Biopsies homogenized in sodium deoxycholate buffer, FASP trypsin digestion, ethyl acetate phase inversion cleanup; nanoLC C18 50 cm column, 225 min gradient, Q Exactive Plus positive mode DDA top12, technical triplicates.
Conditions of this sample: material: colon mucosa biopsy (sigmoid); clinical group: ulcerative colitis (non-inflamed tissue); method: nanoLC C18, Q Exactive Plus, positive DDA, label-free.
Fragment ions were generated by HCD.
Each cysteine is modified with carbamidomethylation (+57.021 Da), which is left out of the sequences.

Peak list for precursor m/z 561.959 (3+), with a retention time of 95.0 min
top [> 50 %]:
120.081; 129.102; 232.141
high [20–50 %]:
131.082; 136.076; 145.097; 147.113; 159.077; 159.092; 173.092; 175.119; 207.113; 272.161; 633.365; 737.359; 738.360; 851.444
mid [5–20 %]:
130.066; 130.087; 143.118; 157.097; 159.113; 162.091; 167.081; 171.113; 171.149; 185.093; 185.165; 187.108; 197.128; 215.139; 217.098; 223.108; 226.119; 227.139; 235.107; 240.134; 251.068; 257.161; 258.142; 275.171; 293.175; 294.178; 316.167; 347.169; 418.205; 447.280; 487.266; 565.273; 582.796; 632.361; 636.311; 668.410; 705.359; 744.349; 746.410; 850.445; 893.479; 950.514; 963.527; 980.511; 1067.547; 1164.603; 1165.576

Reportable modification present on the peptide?
No modifications to list.

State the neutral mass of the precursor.
The neutral mass is 1682.855 Da, from (m/z − 1.00728) × 3.

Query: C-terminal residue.
K (lysine).

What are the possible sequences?
1. FSVVSPSSFENVKEK (0.99)

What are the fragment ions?
120.081 -> imm F | 129.102 -> y1-H2O | 147.113 -> y1 | 207.113 -> a2 | 980.511 -> y8 | 130.087 -> y1-NH3 | 582.796 -> y10^2 | 235.107 -> b2 | 258.142 -> y2-H2O | 1067.547 -> y9 | 1164.603 -> y10 | 746.410 -> y6 | 316.167 -> b3-H2O | 217.098 -> b2-H2O | 893.479 -> y7 | 130.066 -> y2-NH3^2

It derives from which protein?
Cell division control protein 42 homolog (CDC42, P60953), residues 82 to 96.